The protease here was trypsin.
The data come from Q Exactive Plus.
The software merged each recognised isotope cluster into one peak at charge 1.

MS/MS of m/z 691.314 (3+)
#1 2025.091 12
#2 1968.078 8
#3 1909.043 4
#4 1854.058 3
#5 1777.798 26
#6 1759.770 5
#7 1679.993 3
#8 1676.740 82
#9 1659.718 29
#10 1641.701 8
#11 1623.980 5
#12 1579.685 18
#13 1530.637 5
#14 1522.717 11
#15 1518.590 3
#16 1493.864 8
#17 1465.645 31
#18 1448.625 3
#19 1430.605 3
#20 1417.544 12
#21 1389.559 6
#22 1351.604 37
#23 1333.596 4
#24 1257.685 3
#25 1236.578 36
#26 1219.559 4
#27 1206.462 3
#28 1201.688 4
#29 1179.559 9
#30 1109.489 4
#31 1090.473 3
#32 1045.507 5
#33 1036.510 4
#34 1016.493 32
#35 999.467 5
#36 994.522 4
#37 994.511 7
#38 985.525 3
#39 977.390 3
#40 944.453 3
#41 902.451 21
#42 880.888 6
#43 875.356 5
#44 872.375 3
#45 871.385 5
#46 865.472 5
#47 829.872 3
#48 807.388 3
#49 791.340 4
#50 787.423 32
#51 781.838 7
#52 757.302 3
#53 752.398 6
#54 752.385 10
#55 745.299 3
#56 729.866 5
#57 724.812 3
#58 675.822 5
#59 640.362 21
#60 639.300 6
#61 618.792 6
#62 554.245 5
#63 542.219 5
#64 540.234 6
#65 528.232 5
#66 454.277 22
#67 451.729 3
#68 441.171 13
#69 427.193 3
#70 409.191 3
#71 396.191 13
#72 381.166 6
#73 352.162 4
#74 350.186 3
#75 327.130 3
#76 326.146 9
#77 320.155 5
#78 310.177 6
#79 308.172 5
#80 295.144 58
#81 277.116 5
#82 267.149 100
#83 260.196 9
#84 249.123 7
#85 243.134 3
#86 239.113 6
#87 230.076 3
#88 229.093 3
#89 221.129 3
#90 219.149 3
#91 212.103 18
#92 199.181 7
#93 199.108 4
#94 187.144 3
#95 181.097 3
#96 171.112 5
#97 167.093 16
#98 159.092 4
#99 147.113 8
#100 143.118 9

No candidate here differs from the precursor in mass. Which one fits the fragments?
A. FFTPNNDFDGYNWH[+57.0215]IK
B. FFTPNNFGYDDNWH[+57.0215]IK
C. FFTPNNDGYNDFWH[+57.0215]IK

Answer: C (FFTPNNDGYNDFWH[+57.0215]IK). Matching b and y ions: 13 for A, 11 for B and 17 for C.

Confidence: 0.90
Fragment assignments: 147.113 -> y1; 159.092 -> imm. W; 171.112 -> int(TP-28); 181.097 -> int(TP-18); 199.108 -> int(TP); 212.103 -> int(PN); 221.129 -> int(FT-28); 229.093 -> int(NN); 230.076 -> int(ND); 249.123 -> int(FT); 260.196 -> y2; 267.149 -> a2; 295.144 -> b2; 308.172 -> int(H[+57.0215]I); 326.146 -> int(PNN); 381.166 -> int(WH[+57.0215]); 396.191 -> b3; 427.193 -> int(TPNN); 441.171 -> int(PNND); 451.729 -> y6^2; 454.277 -> y3; 528.232 -> int(FWH[+57.0215]); 618.792 -> y9^2; 724.812 -> y11-17^2; 781.838 -> y12-17^2; 787.423 -> y5; 829.872 -> y13-18^2; 880.888 -> y14-17^2; 902.451 -> y6; 999.467 -> y7-17; 1016.493 -> y7; 1179.559 -> y8; 1219.559 -> y9-17; 1236.578 -> y9; 1333.596 -> y10-18; 1351.604 -> y10; 1448.625 -> y11-17; 1465.645 -> y11; 1579.685 -> y12; 1659.718 -> y13-17; 1676.740 -> y13; 1759.770 -> y14-18; 1777.798 -> y14